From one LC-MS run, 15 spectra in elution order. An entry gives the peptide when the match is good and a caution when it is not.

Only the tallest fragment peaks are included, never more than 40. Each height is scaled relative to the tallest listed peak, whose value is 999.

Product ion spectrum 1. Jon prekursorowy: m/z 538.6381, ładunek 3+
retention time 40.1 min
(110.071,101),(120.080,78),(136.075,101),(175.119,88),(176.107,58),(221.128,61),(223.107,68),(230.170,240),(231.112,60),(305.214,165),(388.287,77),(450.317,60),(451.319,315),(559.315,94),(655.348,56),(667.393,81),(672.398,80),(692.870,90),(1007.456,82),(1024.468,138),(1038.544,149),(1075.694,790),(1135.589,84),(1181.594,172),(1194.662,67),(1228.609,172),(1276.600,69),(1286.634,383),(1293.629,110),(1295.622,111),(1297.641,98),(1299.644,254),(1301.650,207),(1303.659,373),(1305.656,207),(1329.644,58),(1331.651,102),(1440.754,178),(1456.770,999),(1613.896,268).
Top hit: (+304.21)-DRLEESEK(+304.21)
Match probability: 0.90
Identified fragments: y_1 (451.319), y_3 (667.393), y_6 (1038.544), y_7 (1194.662), b_2-17 (559.315), b_3-17 (672.398), parent (1613.896), cleaved tag (305.214)

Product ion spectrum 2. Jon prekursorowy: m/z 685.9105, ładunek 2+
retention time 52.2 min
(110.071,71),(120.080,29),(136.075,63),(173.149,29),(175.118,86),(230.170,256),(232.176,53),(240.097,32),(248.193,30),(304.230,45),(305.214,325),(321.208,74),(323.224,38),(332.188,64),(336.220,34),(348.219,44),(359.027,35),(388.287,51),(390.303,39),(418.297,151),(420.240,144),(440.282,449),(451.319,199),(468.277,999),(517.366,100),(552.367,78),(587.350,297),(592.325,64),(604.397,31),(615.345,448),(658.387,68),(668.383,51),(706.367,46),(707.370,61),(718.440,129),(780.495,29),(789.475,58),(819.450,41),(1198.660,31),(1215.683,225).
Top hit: (+304.21)-DTANLTK(+304.21)
Match probability: 0.90
Identified fragments: y_1 (451.319), y_2 (552.367), b_1 (420.240), b_3 (592.325), b_4 (706.367), b_5 (819.450), cleaved tag (305.214)

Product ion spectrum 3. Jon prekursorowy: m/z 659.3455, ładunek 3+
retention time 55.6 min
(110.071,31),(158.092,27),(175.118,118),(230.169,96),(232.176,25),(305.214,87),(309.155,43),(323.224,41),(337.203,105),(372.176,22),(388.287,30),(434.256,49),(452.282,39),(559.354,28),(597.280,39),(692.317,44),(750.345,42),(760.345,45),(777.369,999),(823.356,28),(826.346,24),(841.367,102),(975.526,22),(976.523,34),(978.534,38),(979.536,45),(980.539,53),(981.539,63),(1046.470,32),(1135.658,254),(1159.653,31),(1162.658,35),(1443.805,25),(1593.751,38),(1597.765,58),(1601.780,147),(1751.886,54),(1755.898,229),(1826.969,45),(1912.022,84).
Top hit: (+304.21)-EK(+304.21)GPDPM(+15.99)QYMR
Match probability: 0.90
Identified fragments: y_1 (175.118), y_4 (597.280), y_6 (841.367), b_1 (434.256), b_5 (1135.658), y_1-17 (158.092), y_6-64 (777.369), y_9-64 (1046.470), b_8-64 (1443.805), cleaved tag (305.214)

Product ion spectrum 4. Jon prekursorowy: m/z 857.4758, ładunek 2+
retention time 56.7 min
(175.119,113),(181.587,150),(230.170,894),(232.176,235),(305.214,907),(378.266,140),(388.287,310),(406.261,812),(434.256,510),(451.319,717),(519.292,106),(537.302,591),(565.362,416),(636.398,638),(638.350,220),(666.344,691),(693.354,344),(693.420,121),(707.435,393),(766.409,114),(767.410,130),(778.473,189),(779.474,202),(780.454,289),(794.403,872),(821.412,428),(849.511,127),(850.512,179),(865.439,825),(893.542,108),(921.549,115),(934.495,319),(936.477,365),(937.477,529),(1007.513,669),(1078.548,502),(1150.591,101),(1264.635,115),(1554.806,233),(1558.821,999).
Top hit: (+304.21)-TMEQAAAAANK(+304.21)
Match probability: 0.99
Identified fragments: y_1 (451.319), y_2 (565.362), y_3 (636.398), y_4 (707.435), y_5 (778.473), y_6 (849.511), b_1 (406.261), b_2 (537.302), b_3 (666.344), b_4 (794.403), b_5 (865.439), b_6 (936.477), b_7 (1007.513), b_8 (1078.548), b_2-18 (519.292), a_1 (378.266), a_3 (638.350), a_4 (766.409), cleaved tag (305.214)

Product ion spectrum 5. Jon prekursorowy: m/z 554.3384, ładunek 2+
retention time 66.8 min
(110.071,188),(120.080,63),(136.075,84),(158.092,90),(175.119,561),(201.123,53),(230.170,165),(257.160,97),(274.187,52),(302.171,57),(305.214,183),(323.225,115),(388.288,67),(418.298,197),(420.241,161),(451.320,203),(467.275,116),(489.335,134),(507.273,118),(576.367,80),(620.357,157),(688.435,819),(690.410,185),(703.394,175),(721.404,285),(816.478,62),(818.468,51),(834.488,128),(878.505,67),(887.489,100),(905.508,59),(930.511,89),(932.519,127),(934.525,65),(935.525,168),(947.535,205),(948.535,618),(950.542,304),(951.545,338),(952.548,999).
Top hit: (+304.21)-DSLTLVR
Match probability: 0.99
Identified fragments: y_1 (175.119), y_2 (274.187), y_6 (688.435), b_1 (420.241), b_2 (507.273), b_3 (620.357), b_4 (721.404), b_5 (834.488), y_1-17 (158.092), y_2-17 (257.160), b_4-18 (703.394), b_5-18 (816.478), int(SLT) (302.171), cleaved tag (305.214)

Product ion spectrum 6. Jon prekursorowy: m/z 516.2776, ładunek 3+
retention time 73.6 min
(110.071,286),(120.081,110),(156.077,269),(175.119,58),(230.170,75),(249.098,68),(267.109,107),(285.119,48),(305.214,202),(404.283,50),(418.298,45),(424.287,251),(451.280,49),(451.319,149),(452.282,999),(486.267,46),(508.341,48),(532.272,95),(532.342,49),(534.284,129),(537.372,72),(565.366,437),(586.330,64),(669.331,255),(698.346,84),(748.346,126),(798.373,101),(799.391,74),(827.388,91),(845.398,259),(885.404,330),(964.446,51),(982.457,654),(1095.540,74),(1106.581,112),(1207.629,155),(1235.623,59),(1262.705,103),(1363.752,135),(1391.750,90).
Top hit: (+304.21)-FLPSELRDEH
Match probability: 0.99
Identified fragments: y_1 (156.077), y_2 (285.119), y_5 (669.331), y_6 (798.373), y_7 (885.404), y_8 (982.457), y_9 (1095.540), b_1 (452.282), b_2 (565.366), b_8 (1262.705), b_9 (1391.750), y_2-18 (267.109), y_8-18 (964.446), a_1 (424.287), a_2 (537.372), a_9 (1363.752), int(SELR) (486.267), int(PSELRD) (698.346), immonium H (110.071), immonium F (120.081), cleaved tag (305.214)

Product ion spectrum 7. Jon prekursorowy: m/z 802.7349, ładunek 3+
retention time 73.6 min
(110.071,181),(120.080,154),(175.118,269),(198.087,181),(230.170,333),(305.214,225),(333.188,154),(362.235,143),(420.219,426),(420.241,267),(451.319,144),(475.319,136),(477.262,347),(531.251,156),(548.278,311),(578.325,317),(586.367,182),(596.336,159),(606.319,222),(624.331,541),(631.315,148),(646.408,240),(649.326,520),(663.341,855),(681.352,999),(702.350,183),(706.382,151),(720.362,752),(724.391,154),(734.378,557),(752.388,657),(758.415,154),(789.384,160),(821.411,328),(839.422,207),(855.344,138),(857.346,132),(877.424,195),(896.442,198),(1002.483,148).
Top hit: (+304.21)-GISQTGAPVC(+57.02)EEDGDAGLGIR
Match probability: 0.90
Identified fragments: y_1 (175.118), y_6 (586.367), y_8 (758.415), y_10 (1002.483), b_1 (362.235), b_2 (475.319), cleaved tag (305.214)

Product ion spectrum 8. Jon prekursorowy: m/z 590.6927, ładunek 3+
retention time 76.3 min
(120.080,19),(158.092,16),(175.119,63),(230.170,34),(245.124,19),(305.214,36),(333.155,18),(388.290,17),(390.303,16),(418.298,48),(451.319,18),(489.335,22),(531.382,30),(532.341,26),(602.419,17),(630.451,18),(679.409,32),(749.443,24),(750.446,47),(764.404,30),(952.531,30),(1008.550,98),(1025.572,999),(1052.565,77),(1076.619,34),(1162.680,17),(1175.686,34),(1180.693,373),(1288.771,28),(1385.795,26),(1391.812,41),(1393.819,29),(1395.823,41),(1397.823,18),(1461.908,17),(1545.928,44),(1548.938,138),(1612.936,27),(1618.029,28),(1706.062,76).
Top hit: (+304.21)-LIVAM(+15.99)MK(+304.21)PSR
Match probability: 0.50
Could also be: (+304.21)-LIVAMM(+15.99)K(+304.21)PSR - 0.35
The site of the modification is ambiguous.
Identified fragments (top candidate): y_1 (175.119), b_1 (418.298), b_2 (531.382), b_3 (630.451), y_1-17 (158.092), y_2-17 (245.124), y_6-17 (1052.565), y_7-64 (1076.619), y_8-64 (1175.686), y_9-64 (1288.771), a_1 (390.303), cleaved tag (305.214)

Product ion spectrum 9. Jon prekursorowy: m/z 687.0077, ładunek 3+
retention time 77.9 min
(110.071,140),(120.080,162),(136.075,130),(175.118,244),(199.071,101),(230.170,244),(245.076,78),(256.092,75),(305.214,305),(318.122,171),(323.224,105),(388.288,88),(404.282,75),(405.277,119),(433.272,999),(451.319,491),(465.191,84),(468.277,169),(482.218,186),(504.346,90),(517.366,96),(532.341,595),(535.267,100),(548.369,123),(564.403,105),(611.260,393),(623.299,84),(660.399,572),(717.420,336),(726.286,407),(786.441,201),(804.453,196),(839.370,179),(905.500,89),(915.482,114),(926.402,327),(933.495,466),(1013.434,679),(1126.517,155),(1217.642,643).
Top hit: (+304.21)-QVQGSEISSIDEFC(+57.02)R
Match probability: 0.99
Identified fragments: y_1 (175.118), y_3 (482.218), y_4 (611.260), y_5 (726.286), y_6 (839.370), y_7 (926.402), y_8 (1013.434), y_9 (1126.517), b_1 (433.272), b_2 (532.341), b_3 (660.399), b_4 (717.420), b_5 (804.453), b_6 (933.495), y_2-17 (318.122), y_3-17 (465.191), b_5-18 (786.441), b_6-18 (915.482), a_1 (405.277), a_2 (504.346), a_6 (905.500), int(DE) (245.076), immonium F (120.080), cleaved tag (305.214)

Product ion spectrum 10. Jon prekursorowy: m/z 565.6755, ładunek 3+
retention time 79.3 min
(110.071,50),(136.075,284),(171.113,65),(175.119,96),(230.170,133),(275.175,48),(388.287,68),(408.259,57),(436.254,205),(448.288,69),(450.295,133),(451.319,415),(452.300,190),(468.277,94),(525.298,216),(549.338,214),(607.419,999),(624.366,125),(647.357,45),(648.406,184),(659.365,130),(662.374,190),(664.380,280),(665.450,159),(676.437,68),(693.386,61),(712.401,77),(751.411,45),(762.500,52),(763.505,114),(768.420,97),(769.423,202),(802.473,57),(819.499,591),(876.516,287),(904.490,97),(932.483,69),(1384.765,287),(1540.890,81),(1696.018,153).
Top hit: (+304.21)-MLVIDPDK(+304.21)R
Match probability: 0.99
Identified fragments: y_1 (175.119), y_2 (607.419), y_4 (819.499), b_1 (436.254), b_2 (549.338), b_3 (648.406), b_5 (876.516), y_4-17 (802.473), a_1 (408.259)

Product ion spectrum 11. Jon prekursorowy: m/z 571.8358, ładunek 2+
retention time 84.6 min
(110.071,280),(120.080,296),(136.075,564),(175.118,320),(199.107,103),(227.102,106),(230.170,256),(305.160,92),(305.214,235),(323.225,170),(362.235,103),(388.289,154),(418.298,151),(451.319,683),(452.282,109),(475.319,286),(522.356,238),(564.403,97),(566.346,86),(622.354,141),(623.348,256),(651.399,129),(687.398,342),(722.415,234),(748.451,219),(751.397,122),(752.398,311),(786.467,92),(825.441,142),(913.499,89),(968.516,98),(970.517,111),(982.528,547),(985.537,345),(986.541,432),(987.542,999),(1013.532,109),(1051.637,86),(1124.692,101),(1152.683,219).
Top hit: (+304.21)-GGFGVVFR
Match probability: 0.90
Identified fragments: y_1 (175.118), b_1 (362.235), b_4 (623.348), b_5 (722.415), y_2-17 (305.160), immonium F (120.080), cleaved tag (305.214)
Looks chimeric with: (+304.21)-GLM(+15.99)EVLPEAK(+304.21) (3+, m/z 571.00): y_1 (451.319), b_2 (475.319), y_2 (522.356), b_3 (622.354), y_3 (651.399), y_4 (748.451), b_4 (751.397)

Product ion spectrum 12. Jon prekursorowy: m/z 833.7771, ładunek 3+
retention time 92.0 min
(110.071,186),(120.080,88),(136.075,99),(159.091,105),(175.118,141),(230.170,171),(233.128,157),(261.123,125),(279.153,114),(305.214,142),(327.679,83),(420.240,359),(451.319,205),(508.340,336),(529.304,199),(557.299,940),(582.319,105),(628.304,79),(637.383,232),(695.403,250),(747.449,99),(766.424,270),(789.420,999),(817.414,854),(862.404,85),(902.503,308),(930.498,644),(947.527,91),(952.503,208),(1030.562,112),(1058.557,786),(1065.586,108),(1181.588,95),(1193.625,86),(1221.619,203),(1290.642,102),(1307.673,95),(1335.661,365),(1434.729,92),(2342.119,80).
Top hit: (+304.21)-DHPYIQYNVLWEEGK(+304.21)
Match probability: 0.99
Identified fragments: y_1 (451.319), y_2 (508.340), y_3 (637.383), y_4 (766.424), y_5 (952.503), y_6 (1065.586), b_1 (420.240), b_2 (557.299), b_2^2 (279.153), b_3^2 (327.679), b_4 (817.414), b_5 (930.498), b_6 (1058.557), b_7 (1221.619), b_8 (1335.661), b_9 (1434.729), a_2 (529.304), a_4 (789.420), a_5 (902.503), a_6 (1030.562), a_7 (1193.625), a_8 (1307.673), int(PY-28) (233.128), int(PY) (261.123), immonium H (110.071), immonium Y (136.075), immonium W (159.091), cleaved tag (305.214)

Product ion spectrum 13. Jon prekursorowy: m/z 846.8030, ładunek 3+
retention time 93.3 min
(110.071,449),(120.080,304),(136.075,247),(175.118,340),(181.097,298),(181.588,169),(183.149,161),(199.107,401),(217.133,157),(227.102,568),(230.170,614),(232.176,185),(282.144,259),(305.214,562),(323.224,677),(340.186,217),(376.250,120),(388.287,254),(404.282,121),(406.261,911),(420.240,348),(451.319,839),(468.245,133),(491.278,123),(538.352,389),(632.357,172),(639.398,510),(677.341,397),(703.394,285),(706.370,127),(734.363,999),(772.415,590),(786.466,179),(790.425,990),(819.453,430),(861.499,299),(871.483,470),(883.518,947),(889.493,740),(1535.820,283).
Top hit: (+304.21)-TPEASVPTTPELQPFTSK(+304.21)
Match probability: 0.99
Identified fragments: y_1 (451.319), y_2 (538.352), y_3 (639.398), y_4 (786.466), y_5 (883.518), b_1 (406.261), b_3 (632.357), b_4 (703.394), b_5 (790.425), b_6 (889.493), y_11-17 (1535.820), b_5-18 (772.415), b_6-18 (871.483), a_6 (861.499), int(PT-18) (181.097), int(PT) (199.107), int(PE) (227.102), int(PEL) (340.186), int(PELQ) (468.245), immonium F (120.080), cleaved tag (305.214)

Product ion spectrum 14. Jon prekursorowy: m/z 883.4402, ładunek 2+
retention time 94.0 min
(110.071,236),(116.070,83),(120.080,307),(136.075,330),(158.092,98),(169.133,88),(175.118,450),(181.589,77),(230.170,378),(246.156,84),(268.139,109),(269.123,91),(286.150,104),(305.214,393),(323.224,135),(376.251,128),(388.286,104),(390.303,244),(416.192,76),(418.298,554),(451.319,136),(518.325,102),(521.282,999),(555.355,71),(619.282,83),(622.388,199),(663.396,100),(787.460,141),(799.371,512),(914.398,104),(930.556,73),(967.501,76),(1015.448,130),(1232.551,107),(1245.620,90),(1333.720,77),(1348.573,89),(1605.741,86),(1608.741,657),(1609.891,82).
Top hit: (+304.21)-LFGETDYDAFQR
Match probability: 0.99
Identified fragments: y_1 (175.118), y_4 (521.282), y_6 (799.371), y_7 (914.398), y_8 (1015.448), y_11 (1348.573), b_1 (418.298), b_3 (622.388), b_6 (967.501), y_1-17 (158.092), y_2-17 (286.150), y_5-17 (619.282), a_1 (390.303), immonium F (120.080), immonium Y (136.075), cleaved tag (305.214)

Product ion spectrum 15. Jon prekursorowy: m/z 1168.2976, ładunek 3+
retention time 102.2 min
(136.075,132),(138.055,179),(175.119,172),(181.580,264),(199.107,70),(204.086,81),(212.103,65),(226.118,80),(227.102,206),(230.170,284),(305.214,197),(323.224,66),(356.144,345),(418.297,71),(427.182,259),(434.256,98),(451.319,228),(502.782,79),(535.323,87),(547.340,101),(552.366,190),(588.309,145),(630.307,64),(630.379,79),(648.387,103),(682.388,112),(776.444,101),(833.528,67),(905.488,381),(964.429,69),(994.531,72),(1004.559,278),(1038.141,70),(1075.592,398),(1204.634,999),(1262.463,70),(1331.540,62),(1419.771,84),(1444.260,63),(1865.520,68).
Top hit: (+304.21)-ELTQEVAEPEEAIVQIPQAGGENTITK(+304.21)
Match probability: 0.90
Identified fragments: y_1 (451.319), y_2 (552.366), y_11 (1419.771), b_1 (434.256), b_2 (547.340), b_3 (648.387), b_4 (776.444), b_5 (905.488), b_6 (1004.559), b_7 (1075.592), b_8 (1204.634), b_3-18 (630.379), int(EP-28) (199.107), int(PQ) (226.118), int(EP) (227.102), int(EPE) (356.144), int(AEPE) (427.182), cleaved tag (305.214)

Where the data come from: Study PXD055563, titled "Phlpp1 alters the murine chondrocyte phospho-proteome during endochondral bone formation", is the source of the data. Sample from Mus musculus. Conditions of this sample: material: chondrocytes; extract: total protein (unenriched); fraction: 03. Protein cleavage by trypsin. The mass spectrometer used for acquisition was Orbitrap Fusion Lumos.